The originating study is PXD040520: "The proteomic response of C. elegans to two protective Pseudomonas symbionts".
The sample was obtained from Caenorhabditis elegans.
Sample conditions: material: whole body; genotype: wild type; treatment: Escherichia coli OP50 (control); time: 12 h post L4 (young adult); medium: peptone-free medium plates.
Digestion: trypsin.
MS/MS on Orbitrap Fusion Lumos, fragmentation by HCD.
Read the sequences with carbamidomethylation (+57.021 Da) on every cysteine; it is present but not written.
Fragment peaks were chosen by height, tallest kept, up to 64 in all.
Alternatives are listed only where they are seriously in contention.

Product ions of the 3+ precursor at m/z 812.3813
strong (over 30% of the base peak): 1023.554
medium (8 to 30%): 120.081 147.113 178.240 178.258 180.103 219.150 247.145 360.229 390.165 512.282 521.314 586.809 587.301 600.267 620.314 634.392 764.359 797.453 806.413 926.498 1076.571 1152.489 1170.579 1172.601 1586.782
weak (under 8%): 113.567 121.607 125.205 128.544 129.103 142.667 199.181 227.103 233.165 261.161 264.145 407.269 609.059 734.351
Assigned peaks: 147.113: y1 | 407.269: y3 | 521.314: y4 | 261.161: y4^2 | 634.392: y5 | 797.453: y6 | 926.498: y7 | 1023.554: y8 | 512.282: y8^2 | 1170.579: y9 | 247.145: b2 | 360.229: b3 | 620.314: b5 | 734.351: b6 | 1152.489: b9 | 129.103: y1-H2O | 219.150: a2 | 227.103: int PE | 390.165: int PEY | 764.359: int PEYLNF | 120.081: imm(F)
Sequences that fit:
#1 VFIMENCEELM(+15.99)PEYLNFIK (confidence 99%)
Modifications: oxidation on M11 | Molecular formula: C110H167N23O33S3 | Calculated monoisotopic mass: 2434.1259 Da | Mass error: -1.6 ppm | Share of listed intensity explained: 69% | Cleavages seen: 13 of 18 | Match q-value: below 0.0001 | Source protein: Heat shock protein 90 (hsp-90, Q18688) | Position in protein: 339-357 | Protein's organism: Caenorhabditis elegans | Neutral mass: 2434.122 Da | Order not shown by the fragments: V1-F2, M4-E5, C7-E9, F17-I18